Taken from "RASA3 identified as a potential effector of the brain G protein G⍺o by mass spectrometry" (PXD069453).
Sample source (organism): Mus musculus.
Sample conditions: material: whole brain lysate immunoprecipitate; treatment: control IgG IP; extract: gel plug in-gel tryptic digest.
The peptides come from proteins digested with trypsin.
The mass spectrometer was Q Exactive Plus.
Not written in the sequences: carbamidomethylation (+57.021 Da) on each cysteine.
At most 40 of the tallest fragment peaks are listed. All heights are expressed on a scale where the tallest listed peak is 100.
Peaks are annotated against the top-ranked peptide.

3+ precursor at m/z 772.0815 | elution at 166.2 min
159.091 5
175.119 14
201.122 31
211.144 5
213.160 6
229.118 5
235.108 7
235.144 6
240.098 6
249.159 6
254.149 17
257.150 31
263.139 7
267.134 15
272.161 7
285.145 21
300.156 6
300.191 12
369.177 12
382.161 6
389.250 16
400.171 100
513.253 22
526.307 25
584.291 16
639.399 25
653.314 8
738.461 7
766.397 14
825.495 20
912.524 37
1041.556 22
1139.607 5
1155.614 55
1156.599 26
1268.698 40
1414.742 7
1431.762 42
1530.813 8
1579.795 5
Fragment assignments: 175.119 = y1+, 389.250 = y3+, 526.307 = y4+, 639.399 = y5+, 738.461 = y6+, 825.495 = y7+, 912.524 = y8+, 1041.556 = y9+, 1155.614 = y10+, 1268.698 = y11+, 1431.762 = y12+, 1530.813 = y13+, 285.145 = b2+, 400.171 = b3+, 513.253 = b4+, 584.291 = b5+, 1414.742 = y12-NH3+, 267.134 = b2-H2O+, 382.161 = b3-H2O+, 653.314 = b6-H2O+, 257.150 = a2+, 766.397 = precursor-NH3+++, 201.122 = int SL, 213.160 = int LV, 229.118 = int DL, 235.144 = int VY-CO, 254.149 = int LAS-H2O, 263.139 = int VY, 272.161 = int LAS, 300.156 = int DLA, 300.191 = int SLV
Leading candidate: [+42.0106]-LEDLASLVYLNESSVLHTLR (confidence 0.90)
PTMs: acetylation on the N-terminus | Elemental formula: C103H168N26O34 | Theoretical neutral mass: 2313.2216 Da | Mass error: +0.5 ppm | Explained intensity: 89% | Precursor neutral mass: 2313.223 Da | Stretches of unproven order: L1-E2, S6-L7, T18-L19